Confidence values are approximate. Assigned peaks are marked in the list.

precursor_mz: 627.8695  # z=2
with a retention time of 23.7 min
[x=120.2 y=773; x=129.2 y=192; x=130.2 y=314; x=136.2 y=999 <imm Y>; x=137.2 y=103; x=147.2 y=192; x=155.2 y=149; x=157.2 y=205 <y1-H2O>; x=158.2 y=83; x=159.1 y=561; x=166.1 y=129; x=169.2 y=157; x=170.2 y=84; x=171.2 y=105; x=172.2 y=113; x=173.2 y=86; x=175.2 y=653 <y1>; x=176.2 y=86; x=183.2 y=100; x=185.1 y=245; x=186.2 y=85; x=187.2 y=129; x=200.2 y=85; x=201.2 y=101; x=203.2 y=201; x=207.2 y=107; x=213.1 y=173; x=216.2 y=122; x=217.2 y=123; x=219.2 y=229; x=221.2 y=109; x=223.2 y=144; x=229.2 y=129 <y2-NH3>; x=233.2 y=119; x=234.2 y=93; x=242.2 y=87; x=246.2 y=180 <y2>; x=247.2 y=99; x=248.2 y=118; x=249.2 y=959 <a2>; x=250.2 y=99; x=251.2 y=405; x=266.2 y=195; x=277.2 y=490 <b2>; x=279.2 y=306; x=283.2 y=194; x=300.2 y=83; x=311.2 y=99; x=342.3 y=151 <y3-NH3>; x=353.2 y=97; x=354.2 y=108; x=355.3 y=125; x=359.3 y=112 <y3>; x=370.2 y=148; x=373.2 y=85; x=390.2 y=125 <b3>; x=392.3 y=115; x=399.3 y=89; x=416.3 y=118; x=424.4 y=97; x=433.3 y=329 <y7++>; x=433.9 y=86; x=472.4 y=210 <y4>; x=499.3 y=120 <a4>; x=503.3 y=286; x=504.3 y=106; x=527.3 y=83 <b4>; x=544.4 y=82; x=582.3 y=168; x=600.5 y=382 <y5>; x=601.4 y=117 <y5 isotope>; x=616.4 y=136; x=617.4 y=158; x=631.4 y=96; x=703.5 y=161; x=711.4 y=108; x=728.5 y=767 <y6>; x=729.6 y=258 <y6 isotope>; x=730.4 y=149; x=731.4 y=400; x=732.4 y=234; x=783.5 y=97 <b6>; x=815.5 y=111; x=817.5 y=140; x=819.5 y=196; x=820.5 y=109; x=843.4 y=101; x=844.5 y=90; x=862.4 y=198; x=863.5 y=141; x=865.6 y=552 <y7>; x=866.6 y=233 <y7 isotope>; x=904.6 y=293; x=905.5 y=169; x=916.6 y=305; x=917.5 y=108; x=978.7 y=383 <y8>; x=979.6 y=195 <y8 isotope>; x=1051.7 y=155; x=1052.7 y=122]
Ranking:
1. LYLHQQLLAR: very strong, 99%
Mods: none
Molecular formula: C58H95N17O14
Precursor mass error: +0.0 ppm
Explained intensity: 38%
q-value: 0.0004
Observed mass: 1253.724 Da
Peptide ends: one end was not made by the enzyme

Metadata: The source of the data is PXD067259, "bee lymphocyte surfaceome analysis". Biological source: Apis mellifera. Recorded for this sample: material: hemocytes; extract: cell-surface tryptic shaving peptides. The protease here was trypsin. Acquired on Orbitrap Exploris 240 with HCD. Fragment masses are of low resolution, good to about 0.5 m/z.